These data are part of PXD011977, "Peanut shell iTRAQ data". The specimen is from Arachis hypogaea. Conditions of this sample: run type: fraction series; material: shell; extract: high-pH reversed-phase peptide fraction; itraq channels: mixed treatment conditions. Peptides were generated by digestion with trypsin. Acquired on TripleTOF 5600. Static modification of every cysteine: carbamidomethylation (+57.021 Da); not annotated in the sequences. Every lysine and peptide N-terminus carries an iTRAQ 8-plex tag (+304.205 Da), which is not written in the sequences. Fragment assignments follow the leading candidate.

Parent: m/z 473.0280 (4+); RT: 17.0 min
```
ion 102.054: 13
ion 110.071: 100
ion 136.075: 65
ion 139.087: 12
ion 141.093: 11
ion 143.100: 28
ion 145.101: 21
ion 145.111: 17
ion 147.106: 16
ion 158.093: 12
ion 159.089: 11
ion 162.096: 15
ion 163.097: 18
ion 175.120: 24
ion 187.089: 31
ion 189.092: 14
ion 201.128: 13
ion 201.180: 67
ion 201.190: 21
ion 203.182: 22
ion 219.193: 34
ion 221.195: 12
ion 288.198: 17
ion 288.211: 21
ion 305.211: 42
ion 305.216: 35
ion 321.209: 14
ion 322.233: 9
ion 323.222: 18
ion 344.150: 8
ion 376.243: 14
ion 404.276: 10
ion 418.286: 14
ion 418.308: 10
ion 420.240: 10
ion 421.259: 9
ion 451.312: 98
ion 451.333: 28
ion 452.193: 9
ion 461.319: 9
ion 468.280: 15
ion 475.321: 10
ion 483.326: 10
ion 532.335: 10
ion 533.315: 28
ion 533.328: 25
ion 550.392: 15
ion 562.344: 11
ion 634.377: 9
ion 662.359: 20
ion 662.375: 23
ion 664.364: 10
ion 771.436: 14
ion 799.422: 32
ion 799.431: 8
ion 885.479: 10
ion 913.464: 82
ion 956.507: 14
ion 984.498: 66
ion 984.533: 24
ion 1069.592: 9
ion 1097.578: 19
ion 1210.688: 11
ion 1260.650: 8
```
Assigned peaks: Imm-E = 102.05 | Imm-H = 110.07 | intact tag = 305.21 | y1 = 451.31 | b2 = 533.33 | y2 = 550.39 | a3 = 634.38 | b3 = 662.36 | b4 = 799.42 | b5 = 913.46 | a6 = 956.51 | b6 = 984.50 | a7 = 1069.59 | b7 = 1097.58 | b8 = 1210.69
Call: LDEHNAILEVK
P(correct): 99%
Molecular formula: C70[13C]14H141N21[15N]2O25
Calculated monoisotopic mass: 1888.0879 Da
Stretches of unproven order: L1-D2